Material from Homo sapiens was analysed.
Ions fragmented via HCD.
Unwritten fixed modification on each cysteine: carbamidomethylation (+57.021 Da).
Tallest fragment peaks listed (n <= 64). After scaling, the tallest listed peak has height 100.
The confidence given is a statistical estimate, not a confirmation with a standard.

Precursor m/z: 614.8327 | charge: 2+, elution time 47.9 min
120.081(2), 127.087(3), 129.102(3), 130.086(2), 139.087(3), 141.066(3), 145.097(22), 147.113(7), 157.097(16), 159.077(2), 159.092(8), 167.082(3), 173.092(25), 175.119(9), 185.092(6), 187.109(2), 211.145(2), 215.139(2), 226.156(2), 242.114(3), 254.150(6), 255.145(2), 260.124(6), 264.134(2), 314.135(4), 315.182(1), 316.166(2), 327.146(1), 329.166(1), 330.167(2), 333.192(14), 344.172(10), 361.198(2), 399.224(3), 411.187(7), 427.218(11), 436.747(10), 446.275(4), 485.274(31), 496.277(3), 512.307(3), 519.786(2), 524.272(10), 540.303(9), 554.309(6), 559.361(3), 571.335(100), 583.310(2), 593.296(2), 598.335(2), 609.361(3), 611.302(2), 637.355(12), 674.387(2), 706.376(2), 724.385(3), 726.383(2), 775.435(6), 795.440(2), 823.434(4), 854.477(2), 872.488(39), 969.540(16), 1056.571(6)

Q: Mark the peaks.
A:
* 129.102 = y1-H2O
* 130.086 = y1-NH3
* 141.066 = AS-H2O internal
* 145.097 = a2
* 147.113 = y1
* 157.097 = SP-CO internal
* 159.077 = AS internal
* 159.092 = Imm-W
* 167.082 = SP-H2O internal
* 173.092 = b2
* 185.092 = SP internal
* 242.114 = b3-H2O
* 260.124 = b3
* 314.135 = PTD internal
* 315.182 = y2-H2O
* 316.166 = y2-NH3
* 330.167 = TDL internal
* 333.192 = y2
* 411.187 = PPTD internal
* 427.218 = PTDL internal
* 436.747 = y7²⁺
* 446.275 = y3
* 485.274 = y8²⁺
* 519.786 = y9-H2O²⁺
* 524.272 = PPTDL internal
* 540.303 = PTDLI internal
* 559.361 = y4
* 637.355 = PPTDLI internal
* 674.387 = y5
* 726.383 = PTDLIW internal
* 775.435 = y6
* 854.477 = y7-H2O
* 872.488 = y7
* 969.540 = y8
* 1056.571 = y9

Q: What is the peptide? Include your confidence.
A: TASPPTDLIWK, 99%

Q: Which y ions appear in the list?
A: y1, y2, y3, y4, y5, y6, y7, y8 and y9.

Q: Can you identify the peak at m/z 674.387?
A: The ion observed at m/z 674.387 is y5. It represents the last 5 residues (DLIWK), charge 1+.

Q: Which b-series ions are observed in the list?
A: b2 and b3.

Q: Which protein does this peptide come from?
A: Lamin-B1 (LMNB1, P20700), residues 506 to 516.